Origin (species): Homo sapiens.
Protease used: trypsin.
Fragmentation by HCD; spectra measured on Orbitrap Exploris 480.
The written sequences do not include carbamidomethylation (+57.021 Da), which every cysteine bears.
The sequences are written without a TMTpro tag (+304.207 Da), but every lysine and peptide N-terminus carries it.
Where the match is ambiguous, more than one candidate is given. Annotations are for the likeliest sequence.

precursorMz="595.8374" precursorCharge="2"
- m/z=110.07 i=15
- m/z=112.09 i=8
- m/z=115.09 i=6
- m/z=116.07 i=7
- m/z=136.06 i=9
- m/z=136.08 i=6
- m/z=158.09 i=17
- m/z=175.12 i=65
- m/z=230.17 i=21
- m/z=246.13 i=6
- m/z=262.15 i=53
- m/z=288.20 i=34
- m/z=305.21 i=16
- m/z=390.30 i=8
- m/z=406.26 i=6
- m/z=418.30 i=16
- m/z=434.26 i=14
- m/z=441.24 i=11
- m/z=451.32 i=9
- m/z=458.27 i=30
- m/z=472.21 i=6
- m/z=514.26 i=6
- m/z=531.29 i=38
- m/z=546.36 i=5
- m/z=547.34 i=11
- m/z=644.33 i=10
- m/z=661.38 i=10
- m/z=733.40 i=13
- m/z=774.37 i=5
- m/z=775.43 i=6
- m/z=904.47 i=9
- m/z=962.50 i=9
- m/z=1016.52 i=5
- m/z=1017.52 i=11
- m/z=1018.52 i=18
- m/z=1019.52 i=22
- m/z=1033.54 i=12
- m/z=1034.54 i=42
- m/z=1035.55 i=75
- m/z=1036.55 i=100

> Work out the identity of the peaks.
y1	175.12
y4	458.27
y1-17	158.09
b1	418.30
tag ion	305.21
b4	733.40
b2	547.34
y4-17	441.24
y6	644.33
immonium R-17	112.09
a1	390.30

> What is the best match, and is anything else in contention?
LEGEPSVR, probability 0.98

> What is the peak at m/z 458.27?
The signal at m/z 458.27 corresponds to y4, namely the last 4 residues (PSVR), charge 1+.

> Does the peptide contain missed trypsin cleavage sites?
No, none.

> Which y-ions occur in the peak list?
y1, y4 and y6.